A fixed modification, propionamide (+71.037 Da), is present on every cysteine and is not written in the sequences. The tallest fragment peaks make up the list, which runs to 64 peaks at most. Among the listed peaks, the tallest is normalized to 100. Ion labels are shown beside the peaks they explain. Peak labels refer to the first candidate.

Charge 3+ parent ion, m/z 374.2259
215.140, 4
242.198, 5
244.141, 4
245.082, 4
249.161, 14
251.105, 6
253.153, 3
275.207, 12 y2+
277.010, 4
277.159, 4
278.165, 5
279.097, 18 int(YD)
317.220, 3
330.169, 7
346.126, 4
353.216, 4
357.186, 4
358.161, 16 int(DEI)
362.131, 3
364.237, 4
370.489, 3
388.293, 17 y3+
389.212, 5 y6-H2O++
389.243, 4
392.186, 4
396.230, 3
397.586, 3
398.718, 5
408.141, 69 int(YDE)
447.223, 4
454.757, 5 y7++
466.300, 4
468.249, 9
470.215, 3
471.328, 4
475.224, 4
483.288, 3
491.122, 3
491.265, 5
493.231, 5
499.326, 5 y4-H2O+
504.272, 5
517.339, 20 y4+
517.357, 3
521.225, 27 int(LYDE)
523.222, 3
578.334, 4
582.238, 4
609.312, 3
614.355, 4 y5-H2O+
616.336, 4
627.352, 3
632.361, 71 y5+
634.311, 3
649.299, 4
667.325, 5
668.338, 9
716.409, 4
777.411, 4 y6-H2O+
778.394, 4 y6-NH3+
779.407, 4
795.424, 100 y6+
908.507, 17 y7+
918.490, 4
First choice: LVLYDEIKK (tentative, 50%); else LVLYDELKK (tentative, 50%)
These differ only by I and L, which have the same mass.
Measured neutral mass: 1119.656 Da

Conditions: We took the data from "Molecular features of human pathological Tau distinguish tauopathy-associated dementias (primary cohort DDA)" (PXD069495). Source species: Homo sapiens. Sample conditions: material: cerebral cortex; clinical group: chronic traumatic encephalopathy; extract: sarkosyl-insoluble fraction. Proteins were digested with trypsin. Spectra from timsTOF Pro.